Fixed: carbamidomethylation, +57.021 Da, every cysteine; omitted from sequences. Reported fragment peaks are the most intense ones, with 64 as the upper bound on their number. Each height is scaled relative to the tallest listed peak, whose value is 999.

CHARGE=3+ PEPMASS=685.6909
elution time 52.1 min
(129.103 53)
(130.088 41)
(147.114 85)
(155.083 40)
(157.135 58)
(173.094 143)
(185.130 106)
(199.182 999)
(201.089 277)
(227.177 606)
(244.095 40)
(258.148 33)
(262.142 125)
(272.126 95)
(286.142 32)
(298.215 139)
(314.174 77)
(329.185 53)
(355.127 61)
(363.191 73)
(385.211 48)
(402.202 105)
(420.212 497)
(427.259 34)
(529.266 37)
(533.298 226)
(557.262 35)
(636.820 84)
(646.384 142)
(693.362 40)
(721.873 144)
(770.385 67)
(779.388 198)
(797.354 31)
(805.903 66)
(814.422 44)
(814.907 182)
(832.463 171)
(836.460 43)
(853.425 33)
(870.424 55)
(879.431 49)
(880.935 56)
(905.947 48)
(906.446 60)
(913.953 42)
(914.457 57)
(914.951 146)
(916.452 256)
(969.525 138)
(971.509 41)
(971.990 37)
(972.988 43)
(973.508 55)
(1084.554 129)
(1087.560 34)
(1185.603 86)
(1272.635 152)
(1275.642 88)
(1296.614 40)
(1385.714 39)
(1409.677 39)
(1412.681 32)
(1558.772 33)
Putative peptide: ILAEADGLSTN[Deamidated]HWLIGTDK (almost certain)
Calculated mass: 2054.0320 Da | Precursor mass error: +9.2 ppm | From protein: N-acetyl-D-glucosamine kinase (NAGK, Q9UJ70) | Residues: 26-44 | Species: Homo sapiens | Neutral mass: 2054.051 Da | Stretches of unproven order: none
Annotation: y1 (147.114), y2 (262.142), y3 (363.191), y4 (420.212), y5 (533.298), y6 (646.384), y7 (832.463), y8 (969.525), y9 (1084.554), y10 (1185.603), y11 (1272.635), y11(2+) (636.820), y12 (1385.714), y12(2+) (693.362), y13(2+) (721.873), y14(2+) (779.388), y15(2+) (814.907), y16(2+) (879.431), y17(2+) (914.951), b2 (227.177), b3 (298.215), b4 (427.259), b10 (971.509), b13 (1409.677), y1-H2O (129.103), y1-NH3 (130.088), y3-H2O(2+) (173.094), y4-H2O (402.202), y5-H2O(2+) (258.148), y14-H2O(2+) (770.385), y15-H2O(2+) (805.903), y16-H2O(2+) (870.424), y17-H2O(2+) (905.947), a2 (199.182), LA-CO internal (157.135), LA internal (185.130), AE internal (201.089), ADG internal (244.095), AEA internal (272.126), DGL internal (286.142), LAE internal (314.174), LAEA internal (385.211), y17-H2O(2+)+i (906.446)

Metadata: The sample analysed here came from Homo sapiens. The digesting enzyme was trypsin. Acquired with HCD fragmentation.